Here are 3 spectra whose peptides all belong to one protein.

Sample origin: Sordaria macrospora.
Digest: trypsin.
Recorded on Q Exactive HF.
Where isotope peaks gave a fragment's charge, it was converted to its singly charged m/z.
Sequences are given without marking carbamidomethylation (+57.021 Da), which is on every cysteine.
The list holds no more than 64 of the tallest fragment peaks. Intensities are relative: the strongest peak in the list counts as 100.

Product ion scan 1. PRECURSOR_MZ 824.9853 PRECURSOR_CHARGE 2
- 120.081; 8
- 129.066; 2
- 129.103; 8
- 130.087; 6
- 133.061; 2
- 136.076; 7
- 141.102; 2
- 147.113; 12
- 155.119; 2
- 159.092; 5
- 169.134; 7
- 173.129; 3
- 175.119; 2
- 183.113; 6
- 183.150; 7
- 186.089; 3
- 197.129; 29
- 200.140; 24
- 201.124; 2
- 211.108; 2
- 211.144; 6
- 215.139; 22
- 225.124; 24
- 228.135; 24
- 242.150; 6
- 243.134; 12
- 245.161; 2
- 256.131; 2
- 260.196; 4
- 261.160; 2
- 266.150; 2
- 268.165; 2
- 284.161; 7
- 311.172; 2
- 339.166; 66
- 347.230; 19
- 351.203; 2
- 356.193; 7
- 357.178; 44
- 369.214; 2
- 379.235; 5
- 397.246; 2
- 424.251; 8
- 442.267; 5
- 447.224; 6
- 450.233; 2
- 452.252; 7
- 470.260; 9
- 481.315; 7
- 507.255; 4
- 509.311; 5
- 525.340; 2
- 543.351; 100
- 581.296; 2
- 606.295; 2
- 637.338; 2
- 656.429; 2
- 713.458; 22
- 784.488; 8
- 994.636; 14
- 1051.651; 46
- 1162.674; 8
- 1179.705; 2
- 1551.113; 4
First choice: EINLQGPLAGIPVSLK [high, 99%]
Peak identities: 129.066 internal-AG; 129.103 y1-H2O; 130.087 y1-NH3; 147.113 y1; 169.134 internal-PV-CO; 173.129 internal-SL-CO; 183.113 internal-SL-H2O; 183.150 internal-PL-CO; 186.089 internal-QG; 197.129 internal-PV; 200.140 internal-IN-CO; 201.124 internal-SL; 211.144 internal-PL; 215.139 a2; 225.124 b2-H2O; 228.135 internal-IN; 242.150 internal-LQ; 243.134 b2; 260.196 y2; 266.150 internal-PVS-H2O; 268.165 internal-GPL; 284.161 internal-PVS; 339.166 b3-H2O; 347.230 y3; 356.193 internal-NLQ; 357.178 b3; 397.246 internal-IPVS; 442.267 a4; 452.252 b4-H2O; 470.260 b4; 525.340 y5-H2O; 543.351 y5; 581.296 b5-NH3; 637.338 b6-H2O; 656.429 y6; 713.458 y7; 784.488 y8; 994.636 y10; 1051.651 y11; 1162.674 y12-NH3; 1179.705 y12

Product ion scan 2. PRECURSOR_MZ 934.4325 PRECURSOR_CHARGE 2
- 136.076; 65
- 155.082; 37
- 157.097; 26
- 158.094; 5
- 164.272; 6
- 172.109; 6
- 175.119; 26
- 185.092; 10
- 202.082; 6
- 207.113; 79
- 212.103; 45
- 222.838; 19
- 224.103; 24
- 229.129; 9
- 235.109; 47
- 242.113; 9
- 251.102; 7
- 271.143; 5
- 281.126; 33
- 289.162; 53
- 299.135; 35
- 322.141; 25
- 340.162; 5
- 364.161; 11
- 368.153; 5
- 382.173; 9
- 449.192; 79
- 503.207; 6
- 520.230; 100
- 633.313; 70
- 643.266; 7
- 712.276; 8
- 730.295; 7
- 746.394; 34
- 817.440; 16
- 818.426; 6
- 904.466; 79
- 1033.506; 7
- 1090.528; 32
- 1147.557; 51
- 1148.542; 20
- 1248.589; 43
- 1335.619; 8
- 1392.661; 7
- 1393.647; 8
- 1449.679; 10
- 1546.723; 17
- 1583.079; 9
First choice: AYSPGGSTGGESALLACGGR [high, 99%]
Peak identities: 136.076 imm(Y); 155.082 internal-PG; 157.097 internal-SP-CO; 158.094 y1-NH3; 175.119 y1; 185.092 internal-SP; 202.082 internal-GGS; 207.113 a2; 212.103 internal-PGG; 224.103 internal-SPG-H2O; 235.109 b2; 242.113 internal-SPG; 251.102 internal-YS; 289.162 y3; 299.135 internal-SPGG; 322.141 b3; 449.192 y4; 503.207 y5-NH3; 520.230 y5; 633.313 y6; 746.394 y7; 817.440 y8; 904.466 y9; 1033.506 y10; 1090.528 y11; 1147.557 y12; 1248.589 y13; 1335.619 y14; 1392.661 y15; 1449.679 y16; 1546.723 y17

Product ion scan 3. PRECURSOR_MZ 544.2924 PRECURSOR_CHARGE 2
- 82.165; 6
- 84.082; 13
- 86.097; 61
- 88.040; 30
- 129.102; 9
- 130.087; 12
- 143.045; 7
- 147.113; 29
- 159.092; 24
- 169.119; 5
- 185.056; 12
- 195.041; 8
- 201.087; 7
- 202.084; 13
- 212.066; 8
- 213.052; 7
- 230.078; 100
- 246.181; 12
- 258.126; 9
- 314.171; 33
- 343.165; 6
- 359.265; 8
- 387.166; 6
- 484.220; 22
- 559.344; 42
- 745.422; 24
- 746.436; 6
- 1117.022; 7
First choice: DNLWAELVK [high, 99%]
Peak identities: 84.082 imm(K-NH3); 86.097 imm(L/I); 88.040 a1; 129.102 y1-H2O; 130.087 y1-NH3; 147.113 y1; 159.092 imm(W); 201.087 internal-AE; 202.084 a2; 212.066 b2-H2O; 213.052 b2-NH3; 230.078 b2; 246.181 y2; 314.171 internal-AEL; 343.165 b3; 359.265 y3; 387.166 internal-WAE; 559.344 y5; 745.422 y6

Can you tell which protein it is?
amidase (SMACR_01628, A0A8S8ZWM5).

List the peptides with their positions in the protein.
EINLQGPLAGIPVSLK (100-115), AYSPGGSTGGESALLACGGR (186-205), DNLWAELVK (406-414).

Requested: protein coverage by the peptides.
45 of its 573 residues (8%).